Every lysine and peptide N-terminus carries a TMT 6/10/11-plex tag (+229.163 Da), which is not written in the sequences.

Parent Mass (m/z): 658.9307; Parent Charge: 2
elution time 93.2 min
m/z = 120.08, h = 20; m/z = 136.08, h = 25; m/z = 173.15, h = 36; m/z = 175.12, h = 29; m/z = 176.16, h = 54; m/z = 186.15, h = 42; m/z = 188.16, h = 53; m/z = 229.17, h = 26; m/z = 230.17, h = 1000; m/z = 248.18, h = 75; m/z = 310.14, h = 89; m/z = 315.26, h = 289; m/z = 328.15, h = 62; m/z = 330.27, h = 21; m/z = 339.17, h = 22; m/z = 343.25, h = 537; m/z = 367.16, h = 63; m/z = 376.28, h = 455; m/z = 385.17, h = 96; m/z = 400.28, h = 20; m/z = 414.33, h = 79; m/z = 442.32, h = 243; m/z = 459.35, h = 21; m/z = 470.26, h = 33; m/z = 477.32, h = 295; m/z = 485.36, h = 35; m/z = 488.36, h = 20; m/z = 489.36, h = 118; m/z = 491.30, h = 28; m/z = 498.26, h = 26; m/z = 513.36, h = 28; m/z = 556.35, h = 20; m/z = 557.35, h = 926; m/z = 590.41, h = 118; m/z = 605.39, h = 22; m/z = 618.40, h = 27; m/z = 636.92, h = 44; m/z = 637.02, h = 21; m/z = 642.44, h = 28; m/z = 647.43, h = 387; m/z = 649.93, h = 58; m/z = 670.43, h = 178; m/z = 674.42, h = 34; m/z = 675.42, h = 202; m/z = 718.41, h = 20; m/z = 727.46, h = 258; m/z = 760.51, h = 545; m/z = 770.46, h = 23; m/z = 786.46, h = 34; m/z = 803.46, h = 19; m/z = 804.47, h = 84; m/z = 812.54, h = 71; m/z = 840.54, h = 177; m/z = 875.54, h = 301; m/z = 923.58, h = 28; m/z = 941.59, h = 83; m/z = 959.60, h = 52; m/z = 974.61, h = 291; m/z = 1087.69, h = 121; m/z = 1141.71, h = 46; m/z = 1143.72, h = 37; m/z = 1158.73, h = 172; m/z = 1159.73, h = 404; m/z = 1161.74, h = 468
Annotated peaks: 376.28 [y1]; 477.32 [y2]; 590.41 [y3]; 647.43 [y4]; 760.51 [y5]; 875.54 [y6]; 974.61 [y7]; 343.25 [b1]; 442.32 [b2]; 557.35 [b3]; 670.43 [b4]; 727.46 [b5]; 840.54 [b6]; 941.59 [b7]; 923.58 [b7-H2O]; 315.26 [a1]; 414.33 [a2]; 642.44 [a4]; 812.54 [a6]; 649.93 [prec-H2O^2]; 230.17 [tag ion]
Leading candidate: LVDLGLTK, probability 99%
Mods: only the fixed ones
Formula: C55[13C]8H111N11[15N]2O16
Error: -0.9 ppm
Intensity explained: 69%
Cleavages seen: 7 of 7
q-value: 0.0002
Neutral mass: 1315.847 Da
Order not fixed by the main ion series: none

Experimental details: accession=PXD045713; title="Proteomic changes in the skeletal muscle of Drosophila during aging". The specimen is from Drosophila melanogaster. Sample conditions: run type: fraction series; strain: w1118; material: thorax (skeletal muscle), male; mixed conditions: age 1 week and 8 weeks; fraction: 9. enzyme=trypsin. Spectra were acquired by HCD fragmentation; the instrument was Orbitrap Fusion.